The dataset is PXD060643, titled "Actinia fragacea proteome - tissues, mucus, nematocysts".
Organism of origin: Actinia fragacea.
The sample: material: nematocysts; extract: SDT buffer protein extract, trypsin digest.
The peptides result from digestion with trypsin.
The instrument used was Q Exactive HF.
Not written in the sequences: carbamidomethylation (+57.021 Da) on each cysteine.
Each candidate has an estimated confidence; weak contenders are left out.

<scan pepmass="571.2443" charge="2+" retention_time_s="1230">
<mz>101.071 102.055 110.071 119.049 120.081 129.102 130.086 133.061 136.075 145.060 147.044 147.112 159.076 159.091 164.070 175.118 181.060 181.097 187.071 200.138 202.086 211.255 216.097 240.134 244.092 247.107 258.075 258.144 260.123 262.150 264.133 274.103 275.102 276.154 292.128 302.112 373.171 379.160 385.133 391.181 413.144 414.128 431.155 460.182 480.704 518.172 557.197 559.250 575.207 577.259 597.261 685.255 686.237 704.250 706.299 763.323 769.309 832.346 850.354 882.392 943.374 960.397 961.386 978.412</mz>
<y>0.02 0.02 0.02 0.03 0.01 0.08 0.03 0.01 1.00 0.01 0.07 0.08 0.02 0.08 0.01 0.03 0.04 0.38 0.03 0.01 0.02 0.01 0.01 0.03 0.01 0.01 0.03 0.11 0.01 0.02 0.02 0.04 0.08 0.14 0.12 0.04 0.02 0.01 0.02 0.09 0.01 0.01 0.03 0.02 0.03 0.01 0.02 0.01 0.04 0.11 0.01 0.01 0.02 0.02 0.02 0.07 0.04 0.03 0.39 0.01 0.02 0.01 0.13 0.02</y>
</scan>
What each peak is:
147.112 → y1
276.154 → y2
391.181 → y3
577.259 → y4
706.299 → y5
763.323 → y6
850.354 → y7
978.412 → y8
292.128 → b2
379.160 → b3
129.102 → y1-H2O
130.086 → y1-NH3
258.144 → y2-H2O
373.171 → y3-H2O
559.250 → y4-H2O
832.346 → y7-H2O
960.397 → y8-H2O
961.386 → y8-NH3
480.704 → y8-H2O++
275.102 → b2-NH3
264.133 → a2
145.060 → internal SG
159.076 → internal GE-CO
187.071 → internal GE
216.097 → internal QS
274.103 → internal SGE
302.112 → internal WD
413.144 → internal EWD-H2O
431.155 → internal EWD
460.182 → internal SGEW
101.071 → Imm-Q
102.055 → Imm-E
136.075 → Imm-Y
159.091 → Imm-W
Candidate: YQSGEWDEK
Probability correct: 99%
Modifications: none
Molecular formula: C50H68N12O19
Calculated mass: 1140.4724 Da
Mass error: +1.5 ppm
Matched intensity: 75%
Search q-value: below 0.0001
Protein: Calcyphosin-like protein (LOC116299150, A0A6P8ICR7)
Stretches of unproven order: none